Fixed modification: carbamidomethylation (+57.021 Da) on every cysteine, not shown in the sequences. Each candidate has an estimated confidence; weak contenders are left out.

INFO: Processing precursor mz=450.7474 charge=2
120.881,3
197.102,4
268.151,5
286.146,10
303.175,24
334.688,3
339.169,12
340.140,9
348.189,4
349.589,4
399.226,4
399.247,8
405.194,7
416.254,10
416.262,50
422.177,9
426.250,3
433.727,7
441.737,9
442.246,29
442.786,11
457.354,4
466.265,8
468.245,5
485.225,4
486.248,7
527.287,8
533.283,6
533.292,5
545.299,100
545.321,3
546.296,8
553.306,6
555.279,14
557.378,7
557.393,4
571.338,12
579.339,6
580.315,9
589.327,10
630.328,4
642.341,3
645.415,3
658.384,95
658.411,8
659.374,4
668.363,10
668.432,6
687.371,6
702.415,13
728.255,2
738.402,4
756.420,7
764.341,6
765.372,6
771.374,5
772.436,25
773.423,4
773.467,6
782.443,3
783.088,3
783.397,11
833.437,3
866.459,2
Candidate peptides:
1) QNLEIQR | almost certain, 99%
Modified residues: none; Mass error: -2.5 ppm; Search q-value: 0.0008; Species: Caulobacter vibrioides; Observed mass: 899.480 Da; Residues the ladder does not order: Q6-R7
Fragment ions: 286.15 y2-NH3 | 303.18 y2 | 339.17 b3-NH3 | 399.23 y3-NH3 | 416.26 y3 | 441.74 p-H2O++ | 485.23 b4 | 527.29 y4-H2O | 545.30 y4 | 658.38 y5 | 772.44 y6

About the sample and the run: The sample material stems from Caulobacter vibrioides. For digestion, trypsin was used. Mass spectrometer used: timsTOF Pro.